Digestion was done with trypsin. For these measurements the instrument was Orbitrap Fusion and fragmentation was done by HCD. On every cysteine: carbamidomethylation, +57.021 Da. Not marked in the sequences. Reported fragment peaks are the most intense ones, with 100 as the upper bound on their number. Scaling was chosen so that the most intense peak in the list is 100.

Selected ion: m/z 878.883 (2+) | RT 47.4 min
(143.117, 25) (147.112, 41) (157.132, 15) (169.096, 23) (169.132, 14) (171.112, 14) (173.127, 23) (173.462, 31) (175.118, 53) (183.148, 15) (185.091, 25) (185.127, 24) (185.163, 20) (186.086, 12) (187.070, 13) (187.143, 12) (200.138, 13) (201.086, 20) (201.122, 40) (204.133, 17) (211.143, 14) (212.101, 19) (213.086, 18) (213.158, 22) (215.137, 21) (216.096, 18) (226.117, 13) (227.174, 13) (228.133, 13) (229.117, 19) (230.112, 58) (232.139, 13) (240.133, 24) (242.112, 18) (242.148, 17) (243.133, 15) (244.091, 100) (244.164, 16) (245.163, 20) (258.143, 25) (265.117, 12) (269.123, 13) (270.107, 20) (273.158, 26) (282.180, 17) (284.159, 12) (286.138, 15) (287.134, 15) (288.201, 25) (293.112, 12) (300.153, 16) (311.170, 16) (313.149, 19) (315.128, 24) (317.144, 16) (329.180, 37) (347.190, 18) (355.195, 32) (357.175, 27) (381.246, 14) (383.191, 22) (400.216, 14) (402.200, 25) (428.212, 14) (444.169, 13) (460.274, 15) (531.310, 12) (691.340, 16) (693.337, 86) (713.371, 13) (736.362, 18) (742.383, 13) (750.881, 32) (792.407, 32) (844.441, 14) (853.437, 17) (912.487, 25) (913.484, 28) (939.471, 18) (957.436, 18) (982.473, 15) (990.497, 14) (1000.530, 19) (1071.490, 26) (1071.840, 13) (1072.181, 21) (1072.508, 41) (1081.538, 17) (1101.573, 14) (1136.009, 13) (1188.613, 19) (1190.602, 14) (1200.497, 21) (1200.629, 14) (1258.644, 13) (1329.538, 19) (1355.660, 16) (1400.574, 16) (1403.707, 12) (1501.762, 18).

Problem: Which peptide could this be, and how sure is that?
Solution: AGDIAECYADCALAEK (confidence 0.99)

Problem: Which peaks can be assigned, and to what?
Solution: 244.091 (b3), 147.112 (y1), 329.180 (y3-H2O), 357.175 (b4), 258.143 (y2-H2O), 1200.497 (y10), 1329.538 (y11), 216.096 (a3), 347.190 (y3), 691.340 (y6), 1400.574 (y12), 460.274 (y4), 428.212 (b5), 400.216 (a5), 531.310 (y5)

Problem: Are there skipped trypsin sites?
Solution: No missed cleavages.